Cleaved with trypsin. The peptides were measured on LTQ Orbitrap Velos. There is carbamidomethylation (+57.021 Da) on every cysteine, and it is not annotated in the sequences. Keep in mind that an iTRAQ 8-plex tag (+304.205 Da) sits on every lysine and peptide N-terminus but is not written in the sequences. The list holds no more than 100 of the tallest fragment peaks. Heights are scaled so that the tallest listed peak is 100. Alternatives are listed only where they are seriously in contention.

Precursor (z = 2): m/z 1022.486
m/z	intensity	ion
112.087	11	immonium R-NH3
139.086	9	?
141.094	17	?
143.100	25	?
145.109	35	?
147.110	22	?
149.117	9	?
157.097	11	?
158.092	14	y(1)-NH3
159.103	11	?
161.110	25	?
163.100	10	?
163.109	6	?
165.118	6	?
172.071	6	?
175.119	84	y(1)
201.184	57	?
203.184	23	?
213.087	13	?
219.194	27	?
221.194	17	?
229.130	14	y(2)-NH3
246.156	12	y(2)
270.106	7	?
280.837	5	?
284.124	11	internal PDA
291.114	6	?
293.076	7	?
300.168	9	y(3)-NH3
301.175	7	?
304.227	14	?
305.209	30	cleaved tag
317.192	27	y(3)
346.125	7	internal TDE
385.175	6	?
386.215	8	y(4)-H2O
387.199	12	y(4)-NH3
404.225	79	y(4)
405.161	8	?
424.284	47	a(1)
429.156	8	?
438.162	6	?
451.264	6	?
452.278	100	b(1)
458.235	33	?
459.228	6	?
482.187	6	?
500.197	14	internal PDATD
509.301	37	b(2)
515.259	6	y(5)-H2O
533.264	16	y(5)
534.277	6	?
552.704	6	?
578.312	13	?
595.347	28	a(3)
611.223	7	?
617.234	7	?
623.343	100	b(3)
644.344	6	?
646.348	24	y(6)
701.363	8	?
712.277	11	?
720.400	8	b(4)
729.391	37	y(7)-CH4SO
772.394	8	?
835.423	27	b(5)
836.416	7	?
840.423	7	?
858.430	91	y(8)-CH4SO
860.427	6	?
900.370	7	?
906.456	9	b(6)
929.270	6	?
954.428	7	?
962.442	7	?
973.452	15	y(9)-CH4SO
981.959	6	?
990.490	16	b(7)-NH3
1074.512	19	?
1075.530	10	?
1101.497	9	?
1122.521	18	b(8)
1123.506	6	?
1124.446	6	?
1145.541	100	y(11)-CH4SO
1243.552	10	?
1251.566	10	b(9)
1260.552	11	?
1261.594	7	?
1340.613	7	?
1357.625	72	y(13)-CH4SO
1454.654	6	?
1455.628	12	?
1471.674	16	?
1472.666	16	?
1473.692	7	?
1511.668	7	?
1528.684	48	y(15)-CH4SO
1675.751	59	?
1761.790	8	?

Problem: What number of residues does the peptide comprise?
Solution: 16 residues.

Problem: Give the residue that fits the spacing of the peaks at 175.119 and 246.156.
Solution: The residue mass of alanine (A) is 71.037, which matches the gap of 71.037.

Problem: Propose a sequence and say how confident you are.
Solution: FGNPDATDEM(+15.99)IESAAR
ID confidence: 0.99
Other contenders: none

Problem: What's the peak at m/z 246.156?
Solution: Assignment for m/z 246.156: y(2), i.e. the last 2 residues (AR), charge 1+.

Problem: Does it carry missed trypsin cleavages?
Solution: It has none.

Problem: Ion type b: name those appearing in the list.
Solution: b1, b2, b3, b4, b5, b6, b8 and b9.